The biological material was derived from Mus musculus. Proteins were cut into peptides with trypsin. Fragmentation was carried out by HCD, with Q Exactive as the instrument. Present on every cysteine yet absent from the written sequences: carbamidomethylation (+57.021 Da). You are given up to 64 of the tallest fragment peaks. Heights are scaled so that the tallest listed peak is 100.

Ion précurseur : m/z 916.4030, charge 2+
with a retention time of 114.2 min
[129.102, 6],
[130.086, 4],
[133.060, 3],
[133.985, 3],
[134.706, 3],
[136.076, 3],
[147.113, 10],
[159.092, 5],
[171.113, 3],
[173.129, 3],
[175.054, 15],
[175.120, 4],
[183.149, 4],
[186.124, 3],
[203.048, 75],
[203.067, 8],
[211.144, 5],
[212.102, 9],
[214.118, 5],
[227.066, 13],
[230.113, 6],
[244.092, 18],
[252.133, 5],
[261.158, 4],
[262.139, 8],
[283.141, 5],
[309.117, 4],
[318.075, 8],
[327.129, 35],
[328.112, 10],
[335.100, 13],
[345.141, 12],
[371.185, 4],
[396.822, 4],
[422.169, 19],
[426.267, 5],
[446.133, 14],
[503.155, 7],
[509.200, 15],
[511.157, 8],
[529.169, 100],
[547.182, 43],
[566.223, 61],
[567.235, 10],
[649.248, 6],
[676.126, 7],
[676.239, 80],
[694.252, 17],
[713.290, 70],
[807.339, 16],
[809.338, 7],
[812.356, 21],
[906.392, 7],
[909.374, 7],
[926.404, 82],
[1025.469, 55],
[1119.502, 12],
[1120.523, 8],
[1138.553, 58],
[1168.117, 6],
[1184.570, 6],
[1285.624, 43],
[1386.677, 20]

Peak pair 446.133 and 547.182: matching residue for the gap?
Difference 101.049, in line with threonine (T) (residue mass 101.048).

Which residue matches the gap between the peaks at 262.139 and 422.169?
Spacing 160.030 -> cysteine (C) with carbamidomethylation, residue mass 160.031.

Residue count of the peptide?
Peptide length = 15 residues.

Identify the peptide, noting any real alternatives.
[+42.0106]-CDQTFLVNVFGSCDK
Estimated probability: 99%
Lower-ranked matches: none found

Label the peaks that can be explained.
147.113 y1, 262.139 y2, 422.169 y3, 509.200 y4, 566.223 y5, 713.290 y6, 812.356 y7, 926.404 y8, 1025.469 y9, 1138.553 y10, 1285.624 y11, 1386.677 y12, 203.048 b1, 318.075 b2, 446.133 b3, 547.182 b4, 694.252 b5, 807.339 b6, 906.392 b7, 1119.502 b9, 129.102 y1-H2O, 130.086 y1-NH3, 909.374 y8-NH3, 529.169 b4-H2O, 676.239 b5-H2O, 175.054 a1, 186.124 int. VN-CO, 212.102 int. QT-H2O, 214.118 int. VN, 230.113 int. QT, 244.092 int. DQ, 261.158 int. FL, 327.129 int. DQT-H2O, 345.141 int. DQT, 426.267 int. LVNV

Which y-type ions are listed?
y1, y2, y3, y4, y5, y6, y7, y8, y9, y10, y11 and y12.

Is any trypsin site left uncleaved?
No missed sites.

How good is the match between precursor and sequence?
We calculate m/z 916.4031, so the error is -0.1 ppm.

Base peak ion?
The ion b4-H2O accounts for m/z 529.169: the first 4 residues (CDQT), charge 1+ after loss of water.